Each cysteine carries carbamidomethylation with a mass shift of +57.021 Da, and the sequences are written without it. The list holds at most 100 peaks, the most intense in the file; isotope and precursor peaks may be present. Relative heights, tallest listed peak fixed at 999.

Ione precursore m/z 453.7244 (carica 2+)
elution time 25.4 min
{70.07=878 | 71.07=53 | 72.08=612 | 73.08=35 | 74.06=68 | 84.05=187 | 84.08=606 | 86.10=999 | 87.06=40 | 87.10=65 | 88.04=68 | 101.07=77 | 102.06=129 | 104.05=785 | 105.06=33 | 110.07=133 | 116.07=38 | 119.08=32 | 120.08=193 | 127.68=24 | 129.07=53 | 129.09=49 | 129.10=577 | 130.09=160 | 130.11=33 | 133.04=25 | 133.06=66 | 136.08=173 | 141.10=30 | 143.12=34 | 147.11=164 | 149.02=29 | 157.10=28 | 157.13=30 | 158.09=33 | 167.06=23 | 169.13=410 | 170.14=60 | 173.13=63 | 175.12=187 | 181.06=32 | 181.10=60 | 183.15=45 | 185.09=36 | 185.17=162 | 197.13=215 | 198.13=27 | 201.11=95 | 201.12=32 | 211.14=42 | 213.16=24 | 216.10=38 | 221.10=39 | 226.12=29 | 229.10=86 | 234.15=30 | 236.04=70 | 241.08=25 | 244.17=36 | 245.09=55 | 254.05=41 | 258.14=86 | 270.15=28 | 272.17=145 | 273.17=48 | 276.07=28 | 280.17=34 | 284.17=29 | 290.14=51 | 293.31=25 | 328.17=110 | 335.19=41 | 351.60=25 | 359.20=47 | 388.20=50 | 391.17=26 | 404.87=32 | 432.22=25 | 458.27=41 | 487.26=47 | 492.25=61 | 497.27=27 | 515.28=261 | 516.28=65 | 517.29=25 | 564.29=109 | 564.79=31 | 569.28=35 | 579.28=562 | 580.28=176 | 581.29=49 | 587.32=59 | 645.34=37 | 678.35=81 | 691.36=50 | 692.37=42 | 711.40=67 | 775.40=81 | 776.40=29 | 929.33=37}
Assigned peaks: 147.11 -> y1, 234.15 -> y2, 335.19 -> y3, 579.28 -> y5, 290.14 -> y5^2+, 678.35 -> y6, 775.40 -> y7, 388.20 -> y7^2+, 229.10 -> b2, 328.17 -> b3, 129.10 -> y1-18, 130.09 -> y1-17, 515.28 -> y5-64, 258.14 -> y5-64^2+, 711.40 -> y7-64, 201.11 -> a2, 70.07 -> imm(P), 72.08 -> imm(V), 74.06 -> imm(T), 84.08 -> imm(K-17), 104.05 -> imm(M), 71.07 -> imm(P) M+1, 73.08 -> imm(V) M+1, 105.06 -> imm(M) M+1, 130.11 -> y1-18 M+1, 516.28 -> y5-64 M+1, 517.29 -> y5-64 M+2, 580.28 -> y5 M+1, 581.29 -> y5 M+2, 776.40 -> y7 M+1
Rank 1: MPVPM[Oxidation]TSK
Assignment confidence: 99%
Also possible: nothing close
Molecular formula: C38H67N9O12S2 | Monoisotopic mass: 905.4351 Da | Precursor error: -0.9 ppm | Intensity explained: 53%

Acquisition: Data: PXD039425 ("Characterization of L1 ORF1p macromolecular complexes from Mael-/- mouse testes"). The sample analysed here came from Mus musculus. Sample details: strain: C57BL/6; material: testis extract; genotype: Mael knockout; time: 3 months of age; treatment: anti-ORF1p immunoprecipitation; extract: 300 mM KCl wash; rnase treatment: none. Proteins were cut into peptides with trypsin. Measured on Q Exactive (HCD).